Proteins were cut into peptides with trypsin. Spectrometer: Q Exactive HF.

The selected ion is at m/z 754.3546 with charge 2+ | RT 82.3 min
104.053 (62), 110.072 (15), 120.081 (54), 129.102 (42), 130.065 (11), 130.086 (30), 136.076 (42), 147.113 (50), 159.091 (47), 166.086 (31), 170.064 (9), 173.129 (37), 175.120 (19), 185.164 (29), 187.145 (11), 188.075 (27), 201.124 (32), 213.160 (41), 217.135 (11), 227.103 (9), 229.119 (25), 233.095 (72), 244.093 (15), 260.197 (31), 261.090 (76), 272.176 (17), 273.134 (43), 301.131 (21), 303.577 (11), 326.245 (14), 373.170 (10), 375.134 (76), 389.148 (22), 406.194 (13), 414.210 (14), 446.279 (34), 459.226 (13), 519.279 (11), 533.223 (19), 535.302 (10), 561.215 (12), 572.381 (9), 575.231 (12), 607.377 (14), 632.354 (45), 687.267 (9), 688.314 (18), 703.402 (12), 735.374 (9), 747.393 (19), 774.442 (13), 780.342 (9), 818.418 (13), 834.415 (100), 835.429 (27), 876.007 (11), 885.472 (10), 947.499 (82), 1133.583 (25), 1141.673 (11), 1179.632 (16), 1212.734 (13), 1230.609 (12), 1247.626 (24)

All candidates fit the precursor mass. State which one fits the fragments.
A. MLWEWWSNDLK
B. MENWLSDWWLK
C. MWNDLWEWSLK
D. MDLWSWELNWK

Option B. Looking at matched b and y ions, we get 2 for A, 12 for B, 2 for C and 1 for D.

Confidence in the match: 99%
What each peak is: [(834.415, "y6"), (947.499, "y7"), (375.134, "b3"), (261.090, "b2"), (233.095, "a2"), (104.053, "imm(M)"), (147.113, "y1"), (159.091, "imm(W)"), (632.354, "y4"), (273.134, "internal-NW-CO"), (129.102, "y1-H2O"), (173.129, "internal-LS-CO"), (446.279, "y3"), (201.124, "internal-LS"), (260.197, "y2"), (130.086, "y1-NH3"), (1133.583, "y8"), (1247.626, "y9"), (389.148, "internal-SDW"), (301.131, "internal-NW"), (747.393, "y5"), (244.093, "internal-EN"), (1230.609, "y9-NH3"), (561.215, "b4")]